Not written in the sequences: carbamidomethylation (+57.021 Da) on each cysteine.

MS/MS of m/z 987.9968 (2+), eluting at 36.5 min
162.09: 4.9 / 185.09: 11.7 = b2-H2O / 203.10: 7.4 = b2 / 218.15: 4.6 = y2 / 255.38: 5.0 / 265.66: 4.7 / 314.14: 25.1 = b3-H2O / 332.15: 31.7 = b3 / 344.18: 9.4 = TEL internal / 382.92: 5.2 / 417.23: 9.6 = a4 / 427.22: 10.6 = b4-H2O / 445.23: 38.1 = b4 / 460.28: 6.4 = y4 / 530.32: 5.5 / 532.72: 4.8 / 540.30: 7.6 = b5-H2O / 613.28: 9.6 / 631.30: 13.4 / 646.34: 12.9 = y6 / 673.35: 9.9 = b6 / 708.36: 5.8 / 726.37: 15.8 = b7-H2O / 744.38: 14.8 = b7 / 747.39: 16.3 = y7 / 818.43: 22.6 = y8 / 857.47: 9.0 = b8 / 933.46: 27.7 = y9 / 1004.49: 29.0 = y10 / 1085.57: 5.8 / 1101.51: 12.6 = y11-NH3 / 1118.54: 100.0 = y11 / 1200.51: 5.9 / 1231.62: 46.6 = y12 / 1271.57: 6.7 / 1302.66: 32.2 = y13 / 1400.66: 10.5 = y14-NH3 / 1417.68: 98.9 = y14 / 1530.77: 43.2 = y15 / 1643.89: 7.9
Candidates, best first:
#1 TTELIDAINADATGEELAK [99%]
Chemical formula: C83H139N21O34 | Calculated monoisotopic mass: 1973.9793 Da | Precursor error: -0.1 ppm | Explained intensity: 89% | Bond coverage: 14 of 18 | Protein match: Crotonyl-CoA reductase (ccr, A0A0D8FTF6) | Location: 2-20 | Taxon: Ferrimicrobium acidiphilum | Order not fixed by the main ion series: G14-E15, E16-L17, A18-K19

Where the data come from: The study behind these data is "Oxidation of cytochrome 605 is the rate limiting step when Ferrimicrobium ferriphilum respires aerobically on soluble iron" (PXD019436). The sample was obtained from Ferrimicrobium acidiphilum DSM 19497. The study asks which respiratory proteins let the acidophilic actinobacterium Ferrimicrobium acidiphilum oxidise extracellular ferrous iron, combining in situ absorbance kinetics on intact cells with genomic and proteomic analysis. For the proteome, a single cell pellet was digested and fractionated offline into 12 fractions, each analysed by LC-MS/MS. Sample details: strain: DSM 19497; material: cells. The proteins underwent trypsin digestion. Mass spectrometer: Orbitrap Fusion. Fragmentation method: HCD.